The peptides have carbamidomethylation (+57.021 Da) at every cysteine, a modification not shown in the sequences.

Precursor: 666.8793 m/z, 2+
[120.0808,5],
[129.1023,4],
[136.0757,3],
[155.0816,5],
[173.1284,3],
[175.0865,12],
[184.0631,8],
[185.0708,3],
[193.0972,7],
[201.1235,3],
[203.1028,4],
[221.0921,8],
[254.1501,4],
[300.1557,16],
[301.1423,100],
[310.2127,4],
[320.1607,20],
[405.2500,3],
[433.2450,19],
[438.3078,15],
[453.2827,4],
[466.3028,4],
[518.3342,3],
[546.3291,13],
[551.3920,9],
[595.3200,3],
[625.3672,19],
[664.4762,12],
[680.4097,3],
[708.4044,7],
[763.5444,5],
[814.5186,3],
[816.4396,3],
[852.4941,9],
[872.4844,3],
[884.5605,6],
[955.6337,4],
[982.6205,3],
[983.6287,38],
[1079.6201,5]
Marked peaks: 625.3672 -> y7 | 852.4941 -> y10 | 1079.6201 -> y13 | 155.0816 -> b2 | 254.1501 -> b3 | 595.3200 -> b8 | 708.4044 -> b9 | 129.1023 -> y1-18 | 201.1235 -> y2-17 | 680.4097 -> a9
Candidates:
#1 PGVGGLGGIPPAAAAK (likely, 65%)

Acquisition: Derived from Homo sapiens. Proteolysis: trypsin. How were the spectra acquired? On Orbitrap Fusion Lumos, using HCD.